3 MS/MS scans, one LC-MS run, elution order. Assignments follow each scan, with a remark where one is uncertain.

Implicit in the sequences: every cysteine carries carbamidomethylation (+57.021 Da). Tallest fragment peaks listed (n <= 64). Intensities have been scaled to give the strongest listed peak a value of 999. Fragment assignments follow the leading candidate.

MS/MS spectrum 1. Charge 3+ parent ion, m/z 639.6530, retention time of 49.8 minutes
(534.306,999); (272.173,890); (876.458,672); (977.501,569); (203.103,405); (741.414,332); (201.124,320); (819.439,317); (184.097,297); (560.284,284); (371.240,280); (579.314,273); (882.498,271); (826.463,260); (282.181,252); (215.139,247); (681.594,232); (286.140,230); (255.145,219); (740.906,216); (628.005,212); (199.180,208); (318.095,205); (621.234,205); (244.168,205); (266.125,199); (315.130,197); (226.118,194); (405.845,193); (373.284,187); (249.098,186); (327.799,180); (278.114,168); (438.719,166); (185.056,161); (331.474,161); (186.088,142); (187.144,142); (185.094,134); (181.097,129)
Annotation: 272.173 = y2+, 371.240 = y3+, 534.306 = y4+, 819.439 = y6+, 876.458 = y7+, 977.501 = y8+, 201.124 = b2+, 255.145 = y2-NH3+, 282.181 = b3-H2O+, 278.114 = internal YN, 286.140 = internal GK[Succinyl], 315.130 = internal NEA
Call: ISVYYNEATGGK[Succinyl]YVPR (40%)

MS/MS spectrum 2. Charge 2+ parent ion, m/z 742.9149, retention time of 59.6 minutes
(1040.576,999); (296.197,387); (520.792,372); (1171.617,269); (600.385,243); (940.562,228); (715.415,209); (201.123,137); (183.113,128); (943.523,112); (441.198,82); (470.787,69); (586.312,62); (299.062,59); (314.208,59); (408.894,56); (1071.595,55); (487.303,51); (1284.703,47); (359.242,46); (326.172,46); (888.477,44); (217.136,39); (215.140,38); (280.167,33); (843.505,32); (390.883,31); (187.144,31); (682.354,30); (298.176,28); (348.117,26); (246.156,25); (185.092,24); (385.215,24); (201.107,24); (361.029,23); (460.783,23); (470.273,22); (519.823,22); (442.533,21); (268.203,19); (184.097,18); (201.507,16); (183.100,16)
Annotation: 246.156 = y2+, 359.242 = y3+, 487.303 = y4+, 600.385 = y5+, 715.415 = y6+, 943.523 = y7+, 1040.576 = y8+, 520.792 = y8++, 1171.617 = y9+, 586.312 = y9++, 1284.703 = y10+, 201.123 = b2+, 314.208 = b3+, 470.273 = y4-NH3+, 183.113 = b2-H2O+, 296.197 = b3-H2O+, 187.144 = internal TI-CO, 215.140 = internal TI, 298.176 = internal PK[Succinyl]-CO, 326.172 = internal PK[Succinyl], 441.198 = internal PK[Succinyl]D
Call: VTIMPK[Succinyl]DIQLAR (90%)
Residues the ladder does not order: V1-T2, A11-R12

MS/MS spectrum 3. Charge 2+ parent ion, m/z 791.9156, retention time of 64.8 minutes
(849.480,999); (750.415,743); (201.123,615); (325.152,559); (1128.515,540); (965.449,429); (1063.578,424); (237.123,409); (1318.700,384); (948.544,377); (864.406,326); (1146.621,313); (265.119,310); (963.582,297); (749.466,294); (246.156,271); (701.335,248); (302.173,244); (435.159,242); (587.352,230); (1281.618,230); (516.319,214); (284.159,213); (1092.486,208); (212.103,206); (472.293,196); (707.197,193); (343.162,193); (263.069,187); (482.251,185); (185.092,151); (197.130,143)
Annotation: 516.319 = y3+, 587.352 = y4+, 750.415 = y5+, 849.480 = y6+, 948.544 = y7+, 1063.578 = y8+, 201.123 = b2+, 302.173 = b3+, 1146.621 = y9-CH4SO+, 1318.700 = y11-CH4SO+, 284.159 = b3-H2O+
Call: TVTAM[Oxidation]DVVYALK[Succinyl]R (90%)
Protein: Histone H4 (H4C1, P62805)
Residues the ladder does not order: T1-V2, A4-M5, L11-R13

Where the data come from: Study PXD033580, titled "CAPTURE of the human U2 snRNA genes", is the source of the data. This sample is of Homo sapiens origin. CRISPR affinity purification in situ of regulatory elements (CAPTURE) was used to identify proteins associated with the tandemly repeated human U2 snRNA genes. HEK293 cells stably expressing biotinylated dCas9 and BirA were transfected with a guide RNA targeting the distal sequence element (DSE, guide 3) or the proximal sequence element (PSE, guide 6), or left without guide as a negative control. Crosslinked chromatin was pulled down with streptavidin and the proteins were identified by mass spectrometry. Sample conditions: strain: HEK293 stably expressing dCas9BAP and BirA; material: crosslinked chromatin; treatment: DSE guide RNA (G3); time: 24 h after guide transfection; extract: streptavidin pull-down of biotinylated dCas9. For digestion, trypsin was used. MS2 spectra: HCD, acquired on Q Exactive.